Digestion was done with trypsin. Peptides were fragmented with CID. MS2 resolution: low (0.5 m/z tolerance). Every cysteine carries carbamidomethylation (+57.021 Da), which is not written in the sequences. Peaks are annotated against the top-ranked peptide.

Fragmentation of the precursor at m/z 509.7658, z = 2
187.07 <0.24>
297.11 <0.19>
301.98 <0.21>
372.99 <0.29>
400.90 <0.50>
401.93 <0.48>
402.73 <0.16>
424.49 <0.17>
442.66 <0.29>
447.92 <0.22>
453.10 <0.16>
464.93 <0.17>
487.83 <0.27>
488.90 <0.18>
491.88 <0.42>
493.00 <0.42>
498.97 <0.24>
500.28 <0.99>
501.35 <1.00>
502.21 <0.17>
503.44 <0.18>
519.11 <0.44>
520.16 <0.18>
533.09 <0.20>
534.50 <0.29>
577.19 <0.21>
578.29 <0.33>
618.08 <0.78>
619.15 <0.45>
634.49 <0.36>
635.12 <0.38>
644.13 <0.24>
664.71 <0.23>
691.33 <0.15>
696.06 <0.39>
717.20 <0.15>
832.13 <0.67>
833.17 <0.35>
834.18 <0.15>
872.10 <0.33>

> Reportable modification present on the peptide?
No.

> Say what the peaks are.
- 519.11: y_4
- 618.08: y_5
- 717.20: y_6
- 832.13: y_7
- 187.07: b_2
- 301.98: b_3
- 400.90: b_4
- 872.10: b_8
- 500.28: prec-H2O^2
- 501.35: prec-NH3^2
- 520.16: y_4 13C
- 833.17: y_7 13C

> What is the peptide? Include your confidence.
GEDVVCVIK
Est. probability: 99%
Competing matches: none in contention

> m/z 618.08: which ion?
Identity of m/z 618.08: y_5 - the last 5 residues (VCVIK), charge 1+.